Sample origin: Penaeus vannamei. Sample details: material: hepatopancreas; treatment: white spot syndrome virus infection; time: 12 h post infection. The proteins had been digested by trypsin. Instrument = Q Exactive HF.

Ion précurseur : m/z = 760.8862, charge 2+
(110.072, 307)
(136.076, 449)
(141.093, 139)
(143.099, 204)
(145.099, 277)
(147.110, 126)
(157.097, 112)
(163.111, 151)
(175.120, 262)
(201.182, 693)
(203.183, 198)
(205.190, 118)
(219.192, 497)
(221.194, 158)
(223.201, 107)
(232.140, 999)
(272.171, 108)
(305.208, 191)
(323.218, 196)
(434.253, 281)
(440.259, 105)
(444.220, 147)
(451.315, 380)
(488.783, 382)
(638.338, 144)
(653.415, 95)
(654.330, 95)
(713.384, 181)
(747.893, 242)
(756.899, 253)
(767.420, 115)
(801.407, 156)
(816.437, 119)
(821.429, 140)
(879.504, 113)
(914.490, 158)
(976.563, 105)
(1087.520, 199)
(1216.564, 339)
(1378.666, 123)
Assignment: [iTRAQ8plex]-EGFYLYPDGR
Est. probability: 0.99
Modified residues: an iTRAQ 8-plex tag on the N-terminus
Theoretical neutral mass: 1519.7614 Da
Share of listed intensity explained: 30%
Cleavages seen: 7 of 9
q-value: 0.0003
Protein match: E3 ubiquitin-protein ligase CBL (C7M84_023712, A0A423U340)
Protein positions: 320-329
Organism: Penaeus vannamei
Precursor neutral mass: 1519.758 Da
Stretches of unproven order: G2-F3, P7-D8
Peak annotations: 232.140 y2+ | 136.076 imm. Y | 434.253 b1+ | 175.120 y1+ | 1087.520 y9+ | 914.490 b5+ | 801.407 b4+ | 444.220 y4+ | 638.338 b3+